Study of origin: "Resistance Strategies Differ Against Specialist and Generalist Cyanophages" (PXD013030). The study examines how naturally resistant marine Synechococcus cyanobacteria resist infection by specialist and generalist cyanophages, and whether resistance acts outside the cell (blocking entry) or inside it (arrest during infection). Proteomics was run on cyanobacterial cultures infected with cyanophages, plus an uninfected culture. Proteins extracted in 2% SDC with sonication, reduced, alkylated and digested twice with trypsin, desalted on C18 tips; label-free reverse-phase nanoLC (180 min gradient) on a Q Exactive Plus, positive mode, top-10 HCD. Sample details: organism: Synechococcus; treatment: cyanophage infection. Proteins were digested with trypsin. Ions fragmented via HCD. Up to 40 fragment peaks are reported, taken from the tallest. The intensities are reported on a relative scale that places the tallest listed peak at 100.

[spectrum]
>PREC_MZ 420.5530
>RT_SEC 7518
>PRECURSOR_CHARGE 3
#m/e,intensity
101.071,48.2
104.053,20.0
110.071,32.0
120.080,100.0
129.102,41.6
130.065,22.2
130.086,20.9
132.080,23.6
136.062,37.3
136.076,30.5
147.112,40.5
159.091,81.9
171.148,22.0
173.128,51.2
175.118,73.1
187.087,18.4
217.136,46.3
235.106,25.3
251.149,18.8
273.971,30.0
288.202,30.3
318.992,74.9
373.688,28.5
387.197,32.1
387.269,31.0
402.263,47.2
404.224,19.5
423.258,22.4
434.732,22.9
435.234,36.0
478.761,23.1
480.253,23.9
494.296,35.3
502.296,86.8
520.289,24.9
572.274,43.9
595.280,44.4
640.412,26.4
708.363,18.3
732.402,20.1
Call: RTEQGWDVLR
Match probability: 0.99
Alternative assignments: none found
PTMs: none
Calculated monoisotopic mass: 1258.6418 Da
Error: -3.7 ppm
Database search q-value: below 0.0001
Observed mass: 1258.637 Da
Peak labels: imm. Q (101.07), imm. W (159.09), y1 (175.12), y2 (288.20), b3 (387.20), y3 (387.27), y4 (502.30), b5 (572.27)